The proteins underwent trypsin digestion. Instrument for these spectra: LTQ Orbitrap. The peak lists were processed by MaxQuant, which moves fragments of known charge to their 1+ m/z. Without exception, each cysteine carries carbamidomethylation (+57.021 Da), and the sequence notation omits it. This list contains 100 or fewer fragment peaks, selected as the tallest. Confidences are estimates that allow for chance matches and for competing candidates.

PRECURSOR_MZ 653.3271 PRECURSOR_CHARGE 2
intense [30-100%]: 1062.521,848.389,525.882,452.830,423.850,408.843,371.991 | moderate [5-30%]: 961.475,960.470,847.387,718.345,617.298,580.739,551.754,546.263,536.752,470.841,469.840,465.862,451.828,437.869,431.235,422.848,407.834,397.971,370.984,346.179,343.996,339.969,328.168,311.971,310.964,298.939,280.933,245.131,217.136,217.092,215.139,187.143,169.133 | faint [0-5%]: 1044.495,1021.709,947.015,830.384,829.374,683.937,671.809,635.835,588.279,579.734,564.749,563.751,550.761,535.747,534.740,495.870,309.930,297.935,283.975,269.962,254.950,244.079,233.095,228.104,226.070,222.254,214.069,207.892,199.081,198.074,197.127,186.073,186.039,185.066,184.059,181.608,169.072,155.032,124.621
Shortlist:
  IMTIETADAANR: very strong
Modifications: none; Mass error: +0.2 ppm; Explained intensity: 16%; Backbone bonds with an ion: 7 of 11; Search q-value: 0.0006; Protein: Flagellin (TDE_1477, Q73MN1); Residues: 187-198; Species: Treponema denticola; Measured neutral mass: 1304.640 Da; Residues whose order the peaks leave open: I1-M2, A9-R12
Peak identities: 718.345 y7; 847.387 y8; 217.136 a2; 346.179 b3; 617.298 y6; 431.235 y4; 546.263 y5; 245.131 b2; 328.168 b3-H2O; 960.470 y9; 829.374 y8-H2O; 1044.495 y10-NH3